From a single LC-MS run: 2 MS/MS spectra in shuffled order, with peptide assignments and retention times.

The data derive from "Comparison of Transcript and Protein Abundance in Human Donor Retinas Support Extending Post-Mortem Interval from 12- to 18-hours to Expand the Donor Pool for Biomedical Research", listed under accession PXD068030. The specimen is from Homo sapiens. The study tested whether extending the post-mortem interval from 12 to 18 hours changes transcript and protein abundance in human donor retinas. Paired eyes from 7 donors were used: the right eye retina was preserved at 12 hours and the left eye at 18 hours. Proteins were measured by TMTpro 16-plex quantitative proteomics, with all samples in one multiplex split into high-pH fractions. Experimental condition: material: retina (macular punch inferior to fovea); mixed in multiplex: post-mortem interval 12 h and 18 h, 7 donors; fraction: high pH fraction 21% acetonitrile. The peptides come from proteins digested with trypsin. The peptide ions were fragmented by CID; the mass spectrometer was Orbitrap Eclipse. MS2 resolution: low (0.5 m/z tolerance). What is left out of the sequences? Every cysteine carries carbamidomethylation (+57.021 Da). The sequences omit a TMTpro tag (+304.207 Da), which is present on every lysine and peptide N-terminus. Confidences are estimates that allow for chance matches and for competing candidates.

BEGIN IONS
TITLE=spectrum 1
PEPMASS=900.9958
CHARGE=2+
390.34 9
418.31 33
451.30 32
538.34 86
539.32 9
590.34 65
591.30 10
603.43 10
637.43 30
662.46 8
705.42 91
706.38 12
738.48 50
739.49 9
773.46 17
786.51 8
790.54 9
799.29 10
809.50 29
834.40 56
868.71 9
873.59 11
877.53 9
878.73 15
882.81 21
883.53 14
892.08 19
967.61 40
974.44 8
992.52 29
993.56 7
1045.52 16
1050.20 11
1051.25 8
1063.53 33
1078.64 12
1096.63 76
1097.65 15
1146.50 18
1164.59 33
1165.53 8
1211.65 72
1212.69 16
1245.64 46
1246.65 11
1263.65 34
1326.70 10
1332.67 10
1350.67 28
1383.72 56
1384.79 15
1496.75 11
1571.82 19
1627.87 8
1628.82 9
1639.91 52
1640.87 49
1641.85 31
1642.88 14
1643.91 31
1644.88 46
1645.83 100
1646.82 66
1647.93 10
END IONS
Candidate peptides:
* LGDDEASATVSK (0.99)
Annotated peaks: 705.42 (b_4); 538.34 (y_2); 1096.63 (y_8); 1211.65 (y_9); 590.34 (b_3); 834.40 (b_5); 1383.72 (y_11); 738.48 (y_4); 1245.64 (b_10-H2O); 967.61 (y_7); 1263.65 (b_10); 1063.53 (b_8); 1164.59 (b_9); 418.31 (b_1); 451.30 (y_1); 637.43 (y_3); 809.50 (y_5); 992.52 (b_7); 1350.67 (b_11); 892.08 (parent-H2O^2); 1146.50 (b_9-H2O); 1045.52 (b_8-H2O); 1212.69 (y_9 iso1); 1097.65 (y_8 iso1); 1384.79 (y_11 iso1); 1078.64 (y_8-H2O); 706.38 (b_4 iso1); 1246.65 (b_10-H2O iso1); 1332.67 (b_11-H2O); 591.30 (b_3 iso1); 1326.70 (y_10); 739.49 (y_4 iso1); 539.32 (y_2 iso1); 390.34 (a_1); 974.44 (b_7-H2O); 1165.53 (b_9 iso1); 993.56 (b_7 iso1)
Elution time: 45.0 minutes

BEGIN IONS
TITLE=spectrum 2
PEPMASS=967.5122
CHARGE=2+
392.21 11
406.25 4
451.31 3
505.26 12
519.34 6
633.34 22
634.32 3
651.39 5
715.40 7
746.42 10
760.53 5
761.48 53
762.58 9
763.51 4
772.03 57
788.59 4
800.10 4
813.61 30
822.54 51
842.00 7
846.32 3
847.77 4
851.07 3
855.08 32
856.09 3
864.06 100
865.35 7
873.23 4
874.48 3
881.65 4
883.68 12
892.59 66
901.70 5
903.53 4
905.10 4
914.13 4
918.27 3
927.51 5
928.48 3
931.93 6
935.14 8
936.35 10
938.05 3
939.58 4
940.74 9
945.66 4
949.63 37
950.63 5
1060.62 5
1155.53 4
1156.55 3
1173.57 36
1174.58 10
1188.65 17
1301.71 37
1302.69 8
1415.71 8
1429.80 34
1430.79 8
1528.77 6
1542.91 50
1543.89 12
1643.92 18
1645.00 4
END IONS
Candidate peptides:
* TLNQPDSQLQLTTGN (0.95)
Annotated peaks: 761.48 (b_4); 1542.91 (b_11); 1301.71 (y_12 or b_9); 1173.57 (y_11); 1429.80 (b_10); 633.34 (y_6 or b_3); 1643.92 (b_12); 1188.65 (b_8); 1543.89 (b_11 iso1); 505.26 (y_5); 392.21 (y_4); 746.42 (y_7); 1174.58 (y_11 iso1); 762.58 (b_4 iso1); 1430.79 (b_10 iso1); 1415.71 (y_13); 519.34 (b_2); 1528.77 (y_14); 1060.62 (b_7); 945.66 (a_6); 1645.00 (b_12 iso1); 1155.53 (y_11-H2O); 406.25 (b_1)
Elution time: 59.4 minutes